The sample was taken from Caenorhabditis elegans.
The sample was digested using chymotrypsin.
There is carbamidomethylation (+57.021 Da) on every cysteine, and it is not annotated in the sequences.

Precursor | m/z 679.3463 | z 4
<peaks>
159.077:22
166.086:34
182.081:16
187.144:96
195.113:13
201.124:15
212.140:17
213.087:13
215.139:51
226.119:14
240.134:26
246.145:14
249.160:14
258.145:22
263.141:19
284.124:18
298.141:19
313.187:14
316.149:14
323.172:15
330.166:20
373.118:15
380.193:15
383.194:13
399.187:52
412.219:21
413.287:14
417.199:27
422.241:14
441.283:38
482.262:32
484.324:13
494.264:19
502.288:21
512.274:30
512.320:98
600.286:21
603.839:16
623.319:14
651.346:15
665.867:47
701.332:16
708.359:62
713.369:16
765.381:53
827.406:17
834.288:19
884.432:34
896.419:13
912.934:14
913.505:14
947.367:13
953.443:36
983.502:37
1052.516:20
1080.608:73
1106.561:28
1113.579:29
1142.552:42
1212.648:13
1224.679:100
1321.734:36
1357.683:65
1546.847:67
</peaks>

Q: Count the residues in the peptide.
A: Number of residues: 26.

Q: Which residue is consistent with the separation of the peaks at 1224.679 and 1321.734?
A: They sit 97.055 apart, and that matches proline (P) (residue mass 97.053).

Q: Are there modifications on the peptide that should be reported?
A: The answer is no.

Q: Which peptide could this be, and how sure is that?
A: KAGAIAPCDVKLPPQNTGMGPEKTSF (0.99)

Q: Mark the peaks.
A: 1224.679 = b12, 512.320 = b6, 1546.847 = b15, 1357.683 = precursor++, 708.359 = y6, 765.381 = y7, 441.283 = b5, 983.502 = b10, 953.443 = y9, 1321.734 = b13, 884.432 = b9, 166.086 = y1, 482.262 = y4, 240.134 = b3-NH3, 412.219 = internal-GPEK, 600.286 = internal-PCDVK, 284.124 = internal-GPE, 212.140 = b5-H2O++, 603.839 = b12-H2O++, 713.369 = internal-PCDVKL, 373.118 = internal-PCD, 323.172 = internal-PPQ, 313.187 = internal-AGAI, 413.287 = a5, 383.194 = y7++, 484.324 = a6, 896.419 = y8

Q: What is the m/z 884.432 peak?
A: The m/z 884.432 peak is b9, meaning the first 9 residues (KAGAIAPCD), charge 1+.

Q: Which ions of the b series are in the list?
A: b5, b6, b9, b10, b12, b13 and b15.

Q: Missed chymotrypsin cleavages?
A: Missed sites: 0.

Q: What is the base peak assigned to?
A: That's b12 at m/z 1224.679, in other words the first 12 residues (KAGAIAPCDVKL), charge 1+.